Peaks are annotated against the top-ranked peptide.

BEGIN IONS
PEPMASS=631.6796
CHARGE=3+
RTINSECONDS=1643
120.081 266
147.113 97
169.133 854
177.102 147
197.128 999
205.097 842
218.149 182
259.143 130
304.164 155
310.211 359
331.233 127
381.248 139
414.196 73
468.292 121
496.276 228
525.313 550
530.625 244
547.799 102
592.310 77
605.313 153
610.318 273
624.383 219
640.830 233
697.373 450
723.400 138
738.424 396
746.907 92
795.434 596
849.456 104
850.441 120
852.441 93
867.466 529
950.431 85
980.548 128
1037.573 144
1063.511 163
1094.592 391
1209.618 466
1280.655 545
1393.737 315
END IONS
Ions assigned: 147.113 is y1, 218.149 is y2, 331.233 is y3, 468.292 is y4, 525.313 is y5, 624.383 is y6, 738.424 is y7, 867.466 is y8, 980.548 is y9, 1037.573 is y10, 1094.592 is y11, 547.799 is y11++, 1209.618 is y12, 605.313 is y12++, 1280.655 is y13, 640.830 is y13++, 1393.737 is y14, 697.373 is y14++, 746.907 is y15++, 795.434 is y16++, 530.625 is y16+++, 205.097 is b2, 304.164 is b3, 850.441 is y8-NH3, 177.102 is a2, 169.133 is internal VP-CO, 197.128 is internal VP, 310.211 is internal PVI, 381.248 is internal PVIA, 414.196 is internal GIQ[+0.9840]N, 496.276 is internal PVIAD, 120.081 is F immonium
Interpretation: FGVPVIADGGIQ[+0.9840]NVGHIAK (confidence 95%)
Molecular formula: C86H137N23O25
Calculated monoisotopic mass: 1892.0156 Da
Intensity explained: 91%
From protein: Inosine-5'-monophosphate dehydrogenase 2 (IMPDH2, P12268)
Measured neutral mass: 1892.017 Da
Order taken from the database: F1-G2

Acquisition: In terms of species, the sample is from Homo sapiens. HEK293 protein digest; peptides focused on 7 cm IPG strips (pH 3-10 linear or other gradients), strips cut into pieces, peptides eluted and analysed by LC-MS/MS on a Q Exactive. Experimental condition: run type: fraction series; strain: HEK293; material: cells; fraction: 18. Protein digestion was performed with trypsin. Fragmentation by HCD.